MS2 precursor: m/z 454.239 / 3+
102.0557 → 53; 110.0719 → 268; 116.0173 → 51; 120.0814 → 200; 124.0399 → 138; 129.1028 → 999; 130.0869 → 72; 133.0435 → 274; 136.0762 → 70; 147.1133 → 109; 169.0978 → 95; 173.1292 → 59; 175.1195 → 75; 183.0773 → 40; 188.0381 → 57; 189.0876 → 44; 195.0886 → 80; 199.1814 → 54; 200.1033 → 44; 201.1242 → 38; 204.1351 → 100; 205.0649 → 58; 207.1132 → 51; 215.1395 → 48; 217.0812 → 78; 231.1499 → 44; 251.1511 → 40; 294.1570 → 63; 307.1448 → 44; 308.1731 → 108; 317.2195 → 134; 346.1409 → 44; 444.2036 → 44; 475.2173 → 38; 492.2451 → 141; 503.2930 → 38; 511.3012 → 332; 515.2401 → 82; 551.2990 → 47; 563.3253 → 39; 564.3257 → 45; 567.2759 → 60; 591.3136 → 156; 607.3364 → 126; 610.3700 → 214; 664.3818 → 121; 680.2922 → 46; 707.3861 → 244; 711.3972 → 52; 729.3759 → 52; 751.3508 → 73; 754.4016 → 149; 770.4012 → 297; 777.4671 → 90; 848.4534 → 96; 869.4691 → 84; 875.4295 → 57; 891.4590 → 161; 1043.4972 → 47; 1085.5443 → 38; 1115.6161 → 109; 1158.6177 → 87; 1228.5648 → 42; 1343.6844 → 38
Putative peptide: KFSEVC[+57.0215]VGHLGK
Certainty: 99%
Chemical formula: C60H97N17O17S
Monoisotopic mass: 1359.6969 Da
Backbone bonds with an ion: 8 of 11
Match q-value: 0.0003
Precursor neutral mass: 1359.695 Da
Stretches of unproven order: K1-F2, S3-E4, G8-H9
Fragment assignments: [(129.1028, "y1-H2O"), (511.3012, "y5"), (770.4012, "y7"), (133.0435, "immonium C(cam)"), (110.0719, "immonium H"), (610.3700, "y6"), (120.0814, "immonium F"), (591.3136, "b5"), (492.2451, "b4"), (317.2195, "y3"), (147.1133, "y1"), (308.1731, "int(GHL)"), (204.1351, "y2"), (869.4691, "y8"), (751.3508, "b6"), (130.0869, "y1-NH3"), (294.1570, "int(VGH)"), (102.0557, "immonium E"), (563.3253, "a5"), (475.2173, "b4-NH3"), (1085.5443, "y10")]

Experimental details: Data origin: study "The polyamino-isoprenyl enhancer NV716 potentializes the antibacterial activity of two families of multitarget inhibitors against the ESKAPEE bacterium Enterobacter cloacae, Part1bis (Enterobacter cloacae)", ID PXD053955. Sample from Enterobacter cloacae. Sample details: strain: ATCC 23355; material: cell lysate; extract: streptavidin enrichment of click-labelled proteins. Digest: trypsin. MS instrument: Q Exactive Plus. Where isotope peaks gave a fragment's charge, it was converted to its singly charged m/z.